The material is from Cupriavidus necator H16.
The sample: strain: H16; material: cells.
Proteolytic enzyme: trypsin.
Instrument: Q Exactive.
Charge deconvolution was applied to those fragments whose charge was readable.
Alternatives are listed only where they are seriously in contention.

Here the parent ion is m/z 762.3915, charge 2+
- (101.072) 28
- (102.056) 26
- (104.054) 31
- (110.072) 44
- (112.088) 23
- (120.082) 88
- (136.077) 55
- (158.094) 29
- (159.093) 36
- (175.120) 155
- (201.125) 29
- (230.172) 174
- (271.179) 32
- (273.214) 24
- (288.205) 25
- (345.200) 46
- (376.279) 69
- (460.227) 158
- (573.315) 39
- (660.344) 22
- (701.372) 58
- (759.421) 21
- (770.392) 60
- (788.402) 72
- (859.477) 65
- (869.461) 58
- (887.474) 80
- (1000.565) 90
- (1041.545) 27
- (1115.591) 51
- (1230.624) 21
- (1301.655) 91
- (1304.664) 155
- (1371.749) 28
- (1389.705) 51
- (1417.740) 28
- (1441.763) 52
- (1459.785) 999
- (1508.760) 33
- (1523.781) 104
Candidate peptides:
* (tmt)-DDLQSVM(ox)AMLR | leaning
* (tmt)-DDLQSVMAM(ox)LR | doubtful
These differ only in where the modification sits.
Taxon: Cupriavidus necator
Annotation, assuming the first:
- 101.072: imm Q
- 104.054: imm M
- 112.088: imm R-NH3
- 158.094: y1-NH3+
- 175.120: y1+
- 230.172: whole tag
- 271.179: y2-NH3+
- 288.205: y2+
- 345.200: b1+
- 460.227: b2+
- 573.315: b3+
- 701.372: b4+
- 759.421: y7-CH4SO+
- 770.392: b5-H2O+
- 788.402: b5+
- 859.477: a6+
- 869.461: b6-H2O+
- 887.474: b6+
- 1000.565: y9-CH4SO+
- 1041.545: b8-CH4SO+
- 1115.591: y10-CH4SO+
- 1523.781: parent+